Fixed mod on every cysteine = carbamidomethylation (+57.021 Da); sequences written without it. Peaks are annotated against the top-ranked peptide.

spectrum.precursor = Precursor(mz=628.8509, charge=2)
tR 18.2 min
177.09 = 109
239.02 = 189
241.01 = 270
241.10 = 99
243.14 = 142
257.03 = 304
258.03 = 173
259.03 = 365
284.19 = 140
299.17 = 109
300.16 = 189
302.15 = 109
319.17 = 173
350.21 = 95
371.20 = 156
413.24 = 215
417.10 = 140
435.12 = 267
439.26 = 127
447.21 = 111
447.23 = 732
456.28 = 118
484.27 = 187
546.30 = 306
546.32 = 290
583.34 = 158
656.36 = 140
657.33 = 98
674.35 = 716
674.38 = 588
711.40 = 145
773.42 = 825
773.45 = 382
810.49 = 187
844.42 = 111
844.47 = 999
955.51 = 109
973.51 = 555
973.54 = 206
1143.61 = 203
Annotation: y3 +GSR at 319.17; y5 +GA at 447.23; y6 +V at 546.30; y7 +Q at 674.35; y8 +V at 773.42; y9 +A at 844.47; y10 +E at 973.51; y12 +GL at 1143.61; b3 +LGL at 284.19; b4 +E at 413.24; b5 +A at 484.27; b6 +V at 583.34; b7 +Q at 711.40; b8 +V at 810.49; y3-NH3 at 302.15; y7-H2O at 656.36; y7-NH3 at 657.33; y10-H2O at 955.51; a5 at 456.28; internal AVQ at 299.17; internal GLE at 300.16
Top candidate: LGLEAVQVGAGSR
Conf.: 0.99
Runners-up: -
PTMs: none
Elemental formula: C53H93N17O18
Calculated monoisotopic mass: 1255.6884 Da
Explained intensity: 61%
Cleavages seen: 8 of 12

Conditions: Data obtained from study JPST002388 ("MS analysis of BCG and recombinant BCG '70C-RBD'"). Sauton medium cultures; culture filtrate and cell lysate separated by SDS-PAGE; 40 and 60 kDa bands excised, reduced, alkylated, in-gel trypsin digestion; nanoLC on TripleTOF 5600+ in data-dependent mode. Recorded for this sample: organism: Mycobacterium bovis BCG; medium: Sauton medium; extract: SDS-PAGE gel band, in-gel trypsin digest. Protease: trypsin. Note that the instrument was TripleTOF 5600.